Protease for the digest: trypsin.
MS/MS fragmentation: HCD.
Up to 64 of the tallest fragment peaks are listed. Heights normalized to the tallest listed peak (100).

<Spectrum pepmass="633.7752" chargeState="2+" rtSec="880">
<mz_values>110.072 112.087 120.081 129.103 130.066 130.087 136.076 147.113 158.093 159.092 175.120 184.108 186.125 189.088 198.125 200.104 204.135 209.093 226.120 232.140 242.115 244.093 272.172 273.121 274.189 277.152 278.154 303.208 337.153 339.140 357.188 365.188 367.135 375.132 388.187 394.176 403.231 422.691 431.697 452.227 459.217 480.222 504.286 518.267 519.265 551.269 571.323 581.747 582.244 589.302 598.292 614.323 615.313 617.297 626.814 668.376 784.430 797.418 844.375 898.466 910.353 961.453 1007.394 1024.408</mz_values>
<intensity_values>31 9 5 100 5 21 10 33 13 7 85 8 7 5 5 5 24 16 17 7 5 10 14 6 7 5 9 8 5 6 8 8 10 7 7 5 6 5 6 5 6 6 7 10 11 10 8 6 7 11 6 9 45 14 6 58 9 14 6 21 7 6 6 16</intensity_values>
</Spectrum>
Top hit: NKNDEDWSMK, 0.99
Mods: none; Precursor mass error: +0.9 ppm; Matched intensity: 28%; Bonds covered: 6 of 9; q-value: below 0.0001
Matched peaks: y1-H2O = 129.103 | y1-NH3 = 130.087 | y1 = 147.113 | immonium W = 159.092 | b2-NH3 = 226.120 | y2 = 278.154 | b3 = 357.188 | y3 = 365.188 | y4 = 551.269 | y7 = 910.353 | y8-NH3 = 1007.394 | y8 = 1024.408